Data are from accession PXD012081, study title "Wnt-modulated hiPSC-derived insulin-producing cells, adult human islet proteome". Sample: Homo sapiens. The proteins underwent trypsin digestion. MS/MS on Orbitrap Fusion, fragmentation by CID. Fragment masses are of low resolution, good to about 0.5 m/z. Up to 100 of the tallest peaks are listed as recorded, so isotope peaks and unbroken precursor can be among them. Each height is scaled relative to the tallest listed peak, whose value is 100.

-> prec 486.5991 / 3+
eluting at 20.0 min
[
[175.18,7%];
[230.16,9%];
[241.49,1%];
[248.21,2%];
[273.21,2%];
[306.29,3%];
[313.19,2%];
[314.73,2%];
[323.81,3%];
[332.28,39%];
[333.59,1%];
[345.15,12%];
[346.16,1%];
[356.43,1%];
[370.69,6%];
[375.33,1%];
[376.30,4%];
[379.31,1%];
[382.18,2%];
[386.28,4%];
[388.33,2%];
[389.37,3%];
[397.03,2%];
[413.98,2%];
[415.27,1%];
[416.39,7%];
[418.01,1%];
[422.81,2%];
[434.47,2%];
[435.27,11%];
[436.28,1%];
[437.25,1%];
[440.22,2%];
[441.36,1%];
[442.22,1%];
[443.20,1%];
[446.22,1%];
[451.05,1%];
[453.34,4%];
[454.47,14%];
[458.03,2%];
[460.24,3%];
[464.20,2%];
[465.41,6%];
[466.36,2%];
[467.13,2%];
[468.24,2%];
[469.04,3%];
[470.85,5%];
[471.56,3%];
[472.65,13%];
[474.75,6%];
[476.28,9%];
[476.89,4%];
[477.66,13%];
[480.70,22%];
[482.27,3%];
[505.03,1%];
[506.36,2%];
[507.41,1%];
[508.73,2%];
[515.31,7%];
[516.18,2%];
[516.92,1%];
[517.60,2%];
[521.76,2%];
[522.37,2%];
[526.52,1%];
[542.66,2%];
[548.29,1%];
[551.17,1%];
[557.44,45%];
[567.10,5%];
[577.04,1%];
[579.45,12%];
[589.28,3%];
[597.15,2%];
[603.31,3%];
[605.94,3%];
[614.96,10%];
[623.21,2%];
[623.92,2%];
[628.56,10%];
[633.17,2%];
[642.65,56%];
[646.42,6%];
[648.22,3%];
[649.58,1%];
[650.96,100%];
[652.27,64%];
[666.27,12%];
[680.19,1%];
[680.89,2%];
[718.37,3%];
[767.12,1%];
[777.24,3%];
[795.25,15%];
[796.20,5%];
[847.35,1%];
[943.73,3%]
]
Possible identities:
- [TMT6plex]-DAYSEMK[TMT6plex]R | 99%
Elemental formula: C57[13C]8H106N14[15N]2O19S
Calculated mass: 1456.7750 Da
Explained intensity: 36%
Bond coverage: 6 of 7
Taxon: Homo sapiens
Neutral mass: 1456.775 Da
Residues whose order the peaks leave open: M6-K7
Interpreted peaks: 175.18 y1, 332.28 y3(2+), 397.03 y4(2+), 521.76 y6(2+), 557.44 y7(2+), 345.15 b1, 416.39 b2, 579.45 b3, 666.27 b4, 795.25 b5, 642.65 b7(2+), 646.42 y3-NH3, 480.70 precursor-H2O(3+), 796.20 b5 M+1